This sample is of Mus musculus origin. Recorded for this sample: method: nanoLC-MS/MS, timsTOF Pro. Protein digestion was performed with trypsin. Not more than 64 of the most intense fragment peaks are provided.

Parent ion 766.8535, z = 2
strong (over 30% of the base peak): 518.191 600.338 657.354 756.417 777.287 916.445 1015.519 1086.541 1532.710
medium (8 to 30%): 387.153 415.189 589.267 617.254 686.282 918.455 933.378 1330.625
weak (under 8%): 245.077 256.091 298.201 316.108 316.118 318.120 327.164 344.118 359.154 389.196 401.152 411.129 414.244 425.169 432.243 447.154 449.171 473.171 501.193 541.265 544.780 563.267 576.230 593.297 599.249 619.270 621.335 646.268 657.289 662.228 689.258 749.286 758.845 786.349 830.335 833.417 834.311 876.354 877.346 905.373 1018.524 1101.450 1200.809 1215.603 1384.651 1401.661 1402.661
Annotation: y9 916.445, y7 657.354, y11 1086.541, y10 1015.519, b5 518.191, b7 777.287, y6 600.338, p 1532.710, y8 756.417, y13 1330.625, b6 617.254, b9 933.378, y14 isotope 1402.661, y4 432.243, b6-H2O 599.249, b8 876.354, y12 1215.603, y14 1401.661, y14-NH3 1384.651, b4 447.154, b11 1101.450, int(DE) 245.077
First choice: MADEAVC[Carbamidomethyl]VGPAPTSK
Match probability: 0.99
Modifications: carbamidomethylation on C7
Molecular formula: C63H105N17O23S2
Precursor mass error: -5.6 ppm
Cleavages seen: 10 of 14
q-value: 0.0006